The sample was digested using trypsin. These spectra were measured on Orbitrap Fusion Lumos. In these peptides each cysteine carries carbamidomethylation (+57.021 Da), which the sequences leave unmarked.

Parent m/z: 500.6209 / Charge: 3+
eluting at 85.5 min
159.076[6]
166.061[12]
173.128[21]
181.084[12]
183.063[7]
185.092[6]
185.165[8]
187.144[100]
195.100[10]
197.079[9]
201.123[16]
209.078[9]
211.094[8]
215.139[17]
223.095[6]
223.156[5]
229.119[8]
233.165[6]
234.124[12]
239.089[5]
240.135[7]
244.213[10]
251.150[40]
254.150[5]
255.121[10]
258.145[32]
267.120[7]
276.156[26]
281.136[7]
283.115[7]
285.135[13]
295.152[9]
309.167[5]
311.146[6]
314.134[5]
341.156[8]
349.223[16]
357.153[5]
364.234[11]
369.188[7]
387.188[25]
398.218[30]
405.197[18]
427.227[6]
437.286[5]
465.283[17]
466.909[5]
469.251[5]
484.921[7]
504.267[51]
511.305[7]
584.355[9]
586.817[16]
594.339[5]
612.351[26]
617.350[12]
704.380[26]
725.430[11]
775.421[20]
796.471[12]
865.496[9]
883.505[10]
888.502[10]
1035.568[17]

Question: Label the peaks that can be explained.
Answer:
* 159.076 = internal AS
* 173.128 = internal SI-28
* 187.144 = a2
* 201.123 = internal SI
* 215.139 = b2
* 223.156 = internal LH-28
* 229.119 = internal VE
* 251.150 = internal LH
* 258.145 = y2-18
* 276.156 = y2
* 285.135 = internal HF
* 364.234 = internal LLH
* 387.188 = y3-18
* 398.218 = internal LHF
* 405.197 = y3
* 437.286 = a4
* 465.283 = b4
* 504.267 = y4
* 511.305 = internal LLHF
* 584.355 = a5
* 586.817 = y10^2+
* 594.339 = b5-18
* 612.351 = b5
* 617.350 = y5
* 704.380 = y6
* 725.430 = b6
* 775.421 = y7
* 796.471 = b7
* 865.496 = b8-18
* 883.505 = b8
* 888.502 = y8
* 1035.568 = y9

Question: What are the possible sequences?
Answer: TLLHFIASIVEEK
Assignment confidence: confident

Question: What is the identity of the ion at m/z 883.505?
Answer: m/z 883.505 is assigned as b8, that is, the first 8 residues (TLLHFIAS), charge 1+.

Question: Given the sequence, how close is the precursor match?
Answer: Calc. m/z 500.6205, error +0.9 ppm.